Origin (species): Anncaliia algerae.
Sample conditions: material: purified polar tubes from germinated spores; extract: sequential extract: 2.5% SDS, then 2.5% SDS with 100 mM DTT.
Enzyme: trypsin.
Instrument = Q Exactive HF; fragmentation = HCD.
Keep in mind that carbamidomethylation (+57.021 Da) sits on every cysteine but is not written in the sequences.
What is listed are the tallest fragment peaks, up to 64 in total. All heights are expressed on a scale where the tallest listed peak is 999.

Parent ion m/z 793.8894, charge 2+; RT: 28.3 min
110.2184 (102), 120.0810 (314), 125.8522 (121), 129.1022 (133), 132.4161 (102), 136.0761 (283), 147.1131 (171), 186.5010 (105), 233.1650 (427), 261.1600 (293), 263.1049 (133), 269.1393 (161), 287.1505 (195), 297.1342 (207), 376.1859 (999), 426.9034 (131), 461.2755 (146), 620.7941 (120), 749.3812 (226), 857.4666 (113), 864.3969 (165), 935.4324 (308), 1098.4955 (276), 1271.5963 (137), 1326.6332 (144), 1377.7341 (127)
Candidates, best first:
1. IFDLYADSSNNTVK [confident, 99%]
Modified residues: none | Formula: C70H107N17O25 | Intensity explained: 71% | Bond coverage: 8 of 13 | Observed mass: 1585.764 Da | Residues the ladder does not order: I1-F2, S8-N10, N11-V13
Annotation: 147.1131 (y1), 461.2755 (y4), 749.3812 (y7), 864.3969 (y8), 935.4324 (y9), 1098.4955 (y10), 1326.6332 (y12), 261.1600 (b2), 376.1859 (b3), 129.1022 (y1-18), 233.1650 (a2), 263.1049 (internal FD), 120.0810 (imm. F), 136.0761 (imm. Y)